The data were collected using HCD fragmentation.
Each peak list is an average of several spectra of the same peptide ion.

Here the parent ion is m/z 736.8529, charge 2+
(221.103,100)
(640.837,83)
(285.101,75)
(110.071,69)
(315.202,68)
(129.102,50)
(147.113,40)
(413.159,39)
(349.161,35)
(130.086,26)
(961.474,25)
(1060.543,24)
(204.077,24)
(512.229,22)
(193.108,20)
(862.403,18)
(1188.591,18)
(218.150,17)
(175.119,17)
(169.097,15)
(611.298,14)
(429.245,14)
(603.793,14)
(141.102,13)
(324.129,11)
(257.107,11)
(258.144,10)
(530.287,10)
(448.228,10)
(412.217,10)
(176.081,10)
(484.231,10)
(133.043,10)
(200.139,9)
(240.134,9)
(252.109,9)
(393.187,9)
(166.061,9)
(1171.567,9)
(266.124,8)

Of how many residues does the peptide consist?
It has 13 residues.

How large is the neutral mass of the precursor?
With 1.00728 as the proton mass, (m/z − 1.00728) × 2 = 1471.691 Da.

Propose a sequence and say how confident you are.
M[Oxidation]HQVVC[Carbamidomethyl]ATTNPAK [very strong, 99%]

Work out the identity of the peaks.
110.071 immonium H; 129.102 y(1)-H2O; 130.086 y(1)-NH3; 133.043 immonium C(cam); 141.102 internal-PA-CO; 147.113 y(1); 169.097 internal-PA; 200.139 y(2)-H2O; 218.150 y(2); 221.103 b(2)-CH4SO; 257.107 a(2); 266.124 internal-HQ; 285.101 b(2); 315.202 y(3); 349.161 b(3)-CH4SO; 412.217 y(4)-NH3; 413.159 b(3); 429.245 y(4); 448.228 b(4)-CH4SO; 484.231 a(4); 512.229 b(4); 530.287 y(5); 611.298 b(5); 862.403 y(8); 961.474 y(9); 1060.543 y(10); 1171.567 y(11)-NH3; 1188.591 y(11)

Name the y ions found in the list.
y1, y2, y3, y4, y5, y8, y9, y10 and y11.